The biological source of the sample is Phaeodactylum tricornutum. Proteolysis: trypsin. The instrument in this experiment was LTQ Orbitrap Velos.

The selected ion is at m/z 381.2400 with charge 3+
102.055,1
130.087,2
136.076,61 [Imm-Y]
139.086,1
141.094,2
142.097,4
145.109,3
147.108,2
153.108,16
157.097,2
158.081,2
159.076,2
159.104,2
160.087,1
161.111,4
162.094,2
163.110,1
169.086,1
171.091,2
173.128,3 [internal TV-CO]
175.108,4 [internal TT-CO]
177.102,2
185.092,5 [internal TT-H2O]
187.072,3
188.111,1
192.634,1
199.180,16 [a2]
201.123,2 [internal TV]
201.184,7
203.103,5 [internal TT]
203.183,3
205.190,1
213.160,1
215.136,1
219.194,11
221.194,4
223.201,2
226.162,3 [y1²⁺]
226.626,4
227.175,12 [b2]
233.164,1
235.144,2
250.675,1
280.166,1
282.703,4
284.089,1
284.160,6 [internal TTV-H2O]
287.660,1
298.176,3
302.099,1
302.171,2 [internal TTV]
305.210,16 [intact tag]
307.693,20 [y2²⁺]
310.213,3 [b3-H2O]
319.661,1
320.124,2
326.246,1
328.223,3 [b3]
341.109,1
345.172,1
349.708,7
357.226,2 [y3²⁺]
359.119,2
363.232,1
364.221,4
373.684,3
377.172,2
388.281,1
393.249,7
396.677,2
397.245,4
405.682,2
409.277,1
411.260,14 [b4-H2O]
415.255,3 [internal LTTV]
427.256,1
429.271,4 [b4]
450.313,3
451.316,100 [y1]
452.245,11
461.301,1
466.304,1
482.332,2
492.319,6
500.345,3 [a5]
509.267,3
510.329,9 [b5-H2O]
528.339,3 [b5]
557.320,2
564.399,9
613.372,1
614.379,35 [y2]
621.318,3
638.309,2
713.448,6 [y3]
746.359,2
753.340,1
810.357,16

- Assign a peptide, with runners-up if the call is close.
  LLTTVYK(itraq8)
Chance of being right: 0.85

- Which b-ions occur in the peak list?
  b2, b3, b4 and b5.